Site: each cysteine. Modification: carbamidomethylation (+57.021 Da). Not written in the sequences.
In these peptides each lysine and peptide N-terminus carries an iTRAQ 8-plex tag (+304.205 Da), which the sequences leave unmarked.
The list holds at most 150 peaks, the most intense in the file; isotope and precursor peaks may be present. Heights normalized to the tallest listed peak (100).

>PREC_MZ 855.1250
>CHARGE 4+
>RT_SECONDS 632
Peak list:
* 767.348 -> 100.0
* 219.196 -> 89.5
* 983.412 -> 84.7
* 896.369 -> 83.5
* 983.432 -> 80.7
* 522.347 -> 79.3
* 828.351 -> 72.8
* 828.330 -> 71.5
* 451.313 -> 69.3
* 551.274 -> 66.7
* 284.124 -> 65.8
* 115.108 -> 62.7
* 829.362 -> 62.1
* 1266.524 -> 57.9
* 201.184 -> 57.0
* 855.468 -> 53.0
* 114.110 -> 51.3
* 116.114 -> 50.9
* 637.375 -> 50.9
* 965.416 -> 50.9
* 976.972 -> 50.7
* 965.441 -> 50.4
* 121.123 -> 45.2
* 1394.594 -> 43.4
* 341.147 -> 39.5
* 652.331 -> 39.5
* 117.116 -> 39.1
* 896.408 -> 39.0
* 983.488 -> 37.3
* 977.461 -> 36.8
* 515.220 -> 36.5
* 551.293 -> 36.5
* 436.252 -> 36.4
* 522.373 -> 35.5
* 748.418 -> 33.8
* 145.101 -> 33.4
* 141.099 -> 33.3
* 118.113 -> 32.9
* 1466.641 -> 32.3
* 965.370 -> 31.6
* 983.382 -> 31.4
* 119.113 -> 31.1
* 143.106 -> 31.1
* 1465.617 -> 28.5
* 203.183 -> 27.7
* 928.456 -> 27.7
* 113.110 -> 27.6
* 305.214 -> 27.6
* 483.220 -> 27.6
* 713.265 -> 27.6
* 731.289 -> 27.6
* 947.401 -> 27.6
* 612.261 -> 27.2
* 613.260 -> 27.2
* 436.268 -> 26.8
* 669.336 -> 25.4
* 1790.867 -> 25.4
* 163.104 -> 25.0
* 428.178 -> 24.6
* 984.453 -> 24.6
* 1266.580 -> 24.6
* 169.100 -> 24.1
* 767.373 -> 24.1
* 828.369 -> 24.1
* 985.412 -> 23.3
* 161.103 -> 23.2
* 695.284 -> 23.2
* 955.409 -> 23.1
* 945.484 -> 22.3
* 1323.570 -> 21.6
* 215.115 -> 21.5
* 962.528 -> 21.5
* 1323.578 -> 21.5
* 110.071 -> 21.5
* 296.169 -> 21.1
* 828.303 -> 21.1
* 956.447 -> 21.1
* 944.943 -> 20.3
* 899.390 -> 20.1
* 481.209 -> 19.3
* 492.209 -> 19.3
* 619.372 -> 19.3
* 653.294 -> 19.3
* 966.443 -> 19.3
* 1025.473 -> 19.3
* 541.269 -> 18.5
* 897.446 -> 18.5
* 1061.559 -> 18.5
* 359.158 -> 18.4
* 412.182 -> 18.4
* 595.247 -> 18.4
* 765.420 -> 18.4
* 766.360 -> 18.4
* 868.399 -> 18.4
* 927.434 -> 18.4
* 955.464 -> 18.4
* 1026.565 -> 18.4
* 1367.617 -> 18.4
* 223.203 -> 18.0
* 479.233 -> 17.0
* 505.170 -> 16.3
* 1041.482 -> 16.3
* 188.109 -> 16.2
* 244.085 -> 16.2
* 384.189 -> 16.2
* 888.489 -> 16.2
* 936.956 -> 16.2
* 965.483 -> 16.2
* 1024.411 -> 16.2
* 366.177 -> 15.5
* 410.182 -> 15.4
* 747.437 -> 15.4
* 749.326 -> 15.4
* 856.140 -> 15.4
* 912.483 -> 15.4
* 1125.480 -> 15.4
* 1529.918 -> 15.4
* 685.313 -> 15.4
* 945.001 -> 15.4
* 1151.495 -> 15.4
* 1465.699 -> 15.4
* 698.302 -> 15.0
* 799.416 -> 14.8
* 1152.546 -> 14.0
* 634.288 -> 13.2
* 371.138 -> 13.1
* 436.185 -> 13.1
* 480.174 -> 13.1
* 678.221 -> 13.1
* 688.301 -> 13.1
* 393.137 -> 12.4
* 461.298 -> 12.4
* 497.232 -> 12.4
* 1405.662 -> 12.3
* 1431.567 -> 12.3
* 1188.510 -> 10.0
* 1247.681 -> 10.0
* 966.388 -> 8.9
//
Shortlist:
1. MDTDESPADGAAPPTSNDTDVNM[Oxidation]QDAK 98%
Elemental formula: C124[13C]14H221N37[15N]2O57S2; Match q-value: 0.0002; Neutral mass: 3416.471 Da
Peak identities: [(113.110, "reporter ion"), (114.110, "reporter ion"), (115.108, "reporter ion"), (116.114, "reporter ion"), (117.116, "reporter ion"), (118.113, "reporter ion"), (119.113, "reporter ion"), (284.124, "internal PAD"), (305.214, "whole tag"), (341.147, "internal PADG"), (412.182, "internal PADGA"), (436.252, "b1+"), (451.313, "y1+"), (483.220, "internal PADGAA"), (497.232, "internal PPTSN"), (505.170, "internal NM[Oxidation]QD"), (522.347, "y2+"), (551.274, "b2+"), (612.261, "internal PPTSND"), (619.372, "y3-H2O+"), (634.288, "b3-H2O+"), (637.375, "y3+"), (652.331, "b3+"), (747.437, "y4-H2O+"), (748.418, "y4-NH3+"), (749.326, "b4-H2O+"), (765.420, "y4+"), (767.348, "b4+"), (868.399, "a5+"), (896.408, "b5+"), (912.483, "y5+"), (928.456, "y14++"), (944.943, "y15-CH4SO++"), (965.416, "b6-H2O+"), (976.972, "y15++"), (977.461, "y15++ M+1"), (983.432, "b6+"), (1125.480, "y19-NH3++"), (1151.495, "b8+"), (1266.524, "b9+"), (1323.570, "b10+"), (1394.594, "b11+"), (1465.617, "b12+"), (1466.641, "b12+ M+1")]

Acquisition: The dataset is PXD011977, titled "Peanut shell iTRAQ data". The sample originates from Arachis hypogaea. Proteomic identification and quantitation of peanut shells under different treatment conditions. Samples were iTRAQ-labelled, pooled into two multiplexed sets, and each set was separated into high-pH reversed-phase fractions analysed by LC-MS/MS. Sample conditions: run type: fraction series; material: shell; extract: high-pH reversed-phase peptide fraction; itraq channels: mixed treatment conditions. Proteins were proteolysed with trypsin. Spectra were acquired on TripleTOF 5600.